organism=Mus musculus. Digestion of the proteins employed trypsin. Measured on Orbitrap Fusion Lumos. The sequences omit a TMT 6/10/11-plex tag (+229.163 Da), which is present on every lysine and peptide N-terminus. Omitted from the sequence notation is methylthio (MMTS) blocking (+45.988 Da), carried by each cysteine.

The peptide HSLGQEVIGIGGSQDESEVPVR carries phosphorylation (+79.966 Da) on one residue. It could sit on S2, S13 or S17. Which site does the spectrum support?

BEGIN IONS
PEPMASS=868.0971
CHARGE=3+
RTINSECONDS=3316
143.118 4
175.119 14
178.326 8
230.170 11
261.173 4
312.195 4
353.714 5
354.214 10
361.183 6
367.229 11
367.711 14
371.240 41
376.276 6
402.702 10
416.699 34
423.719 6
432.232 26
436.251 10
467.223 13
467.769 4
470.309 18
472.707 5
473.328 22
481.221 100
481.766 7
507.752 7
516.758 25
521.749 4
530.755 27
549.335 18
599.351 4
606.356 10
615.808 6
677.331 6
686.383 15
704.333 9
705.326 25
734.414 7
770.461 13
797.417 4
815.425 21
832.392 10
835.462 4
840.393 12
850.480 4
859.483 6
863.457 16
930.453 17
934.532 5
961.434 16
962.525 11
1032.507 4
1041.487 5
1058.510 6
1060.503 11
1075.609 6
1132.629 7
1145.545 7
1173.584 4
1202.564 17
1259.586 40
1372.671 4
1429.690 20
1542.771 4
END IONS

Take b5++ at 416.699, b6++ at 481.221 and y12+ at 1259.586: this evidence fits S2 and not S13. Fits S2, not S17: b5++ at 416.699, b6++ at 481.221 and y12+ at 1259.586. Modification site S2, peptide HS(ph)LGQEVIGIGGSQDESEVPVR.

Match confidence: 99%
Ion assignments: 481.221 b6++; 371.240 y3+; 1259.586 y12+; 416.699 b5++; 530.755 b7++; 432.232 b6-H3PO4++; 815.425 y7+; 1429.690 y14+; 470.309 y4+; 549.335 b3-H3PO4+; 930.453 y8+; 1202.564 y11+; 961.434 b6+; 863.457 b6-H3PO4+; 686.383 y6+; 367.711 b5-H3PO4++; 175.119 y1+; 230.170 cleaved tag; 1060.503 b7+; 962.525 b7-H3PO4+; 367.229 b1+; 436.251 b2-H3PO4+; 606.356 b4-H3PO4+; 354.214 y3-NH3+; 832.392 b5+; 704.333 b4+; 1145.545 y10+; 481.766 b7-H3PO4++; 1132.629 b9-H3PO4+; 734.414 b5-H3PO4+; 1075.609 b8-H3PO4+; 1058.510 y9+; 615.808 b9++; 472.707 b6-NH3++; 1041.487 y9-NH3+; 1032.507 a7+; 521.749 b7-H2O++; 1372.671 y13+; 797.417 y7-H2O+; 1173.584 b8+; 599.351 y5+; 1542.771 y15+